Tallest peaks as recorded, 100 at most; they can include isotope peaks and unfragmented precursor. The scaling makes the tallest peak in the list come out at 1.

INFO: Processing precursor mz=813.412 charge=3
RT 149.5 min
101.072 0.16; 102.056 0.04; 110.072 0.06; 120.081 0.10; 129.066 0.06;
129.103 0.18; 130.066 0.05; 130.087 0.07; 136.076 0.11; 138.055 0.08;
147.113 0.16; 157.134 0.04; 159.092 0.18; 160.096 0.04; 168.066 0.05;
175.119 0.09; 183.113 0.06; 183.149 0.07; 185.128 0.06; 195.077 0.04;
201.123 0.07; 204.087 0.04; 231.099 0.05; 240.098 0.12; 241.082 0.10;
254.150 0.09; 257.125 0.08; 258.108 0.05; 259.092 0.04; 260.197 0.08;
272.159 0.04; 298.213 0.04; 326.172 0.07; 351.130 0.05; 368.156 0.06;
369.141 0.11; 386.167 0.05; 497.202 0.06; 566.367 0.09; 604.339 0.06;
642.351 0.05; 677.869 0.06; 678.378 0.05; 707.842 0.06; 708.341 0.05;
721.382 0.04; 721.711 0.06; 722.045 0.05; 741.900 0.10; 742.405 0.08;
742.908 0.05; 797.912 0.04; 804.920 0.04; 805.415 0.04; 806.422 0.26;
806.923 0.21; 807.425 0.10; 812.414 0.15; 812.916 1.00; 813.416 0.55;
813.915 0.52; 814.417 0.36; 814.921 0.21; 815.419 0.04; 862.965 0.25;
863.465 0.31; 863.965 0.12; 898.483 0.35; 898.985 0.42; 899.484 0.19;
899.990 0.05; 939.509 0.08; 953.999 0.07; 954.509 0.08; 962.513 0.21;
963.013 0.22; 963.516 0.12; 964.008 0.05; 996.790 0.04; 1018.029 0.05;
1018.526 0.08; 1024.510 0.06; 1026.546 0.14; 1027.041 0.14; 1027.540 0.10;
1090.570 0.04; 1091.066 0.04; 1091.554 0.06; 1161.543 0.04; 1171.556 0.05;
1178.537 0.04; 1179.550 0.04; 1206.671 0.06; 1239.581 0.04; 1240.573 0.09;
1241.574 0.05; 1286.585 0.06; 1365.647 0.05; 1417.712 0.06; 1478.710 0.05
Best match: EEQQQALEQFAAAAAHSTPVRR (near certain, 99%)
PTMs: none
Formula: C103H164N34O35
Monoisotopic mass: 2437.2098 Da
Matched intensity: 48%
Backbone bonds with an ion: 10 of 21
Source protein: Band 4.1-like protein 3 (EPB41L3, Q9Y2J2)
Measured neutral mass: 2437.214 Da
Residues whose order the peaks leave open: A11-R21
Annotated peaks: 101.072 immonium Q; 102.056 a1; 110.072 immonium H; 120.081 immonium F; 175.119 y1; 231.099 a2; 241.082 b2-H2O; 259.092 b2; 368.156 internal-EQQ-H2O; 369.141 b3-H2O; 386.167 internal-EQQ; 497.202 b4-H2O; 604.339 y12++; 677.869 y13++; 741.900 y14++; 742.405 y14++ isotope; 742.908 y14++ 2nd isotope; 797.912 y15-NH3++; 806.422 y15++; 806.923 y15++ isotope; 807.425 y15++ 2nd isotope; 813.416 precursor+++; 862.965 y16++; 863.465 y16++ isotope; 863.965 y16++ 2nd isotope; 898.483 y17++; 898.985 y17++ isotope; 899.484 y17++ 2nd isotope; 899.990 y17++ 3rd isotope; 953.999 y18-NH3++; 962.513 y18++; 963.013 y18++ isotope; 963.516 y18++ 2nd isotope; 1018.029 y19-NH3++; 1018.526 y19-NH3++ isotope; 1026.546 y19++; 1027.041 y19++ isotope; 1027.540 y19++ 2nd isotope; 1090.570 y20++; 1091.066 y20++ isotope

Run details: Derived from Homo sapiens. Recorded for this sample: material: cells; extract: HLA class I bound peptides (immunoprecipitation); fraction: SCX fraction 2. Precursors were fragmented using HCD.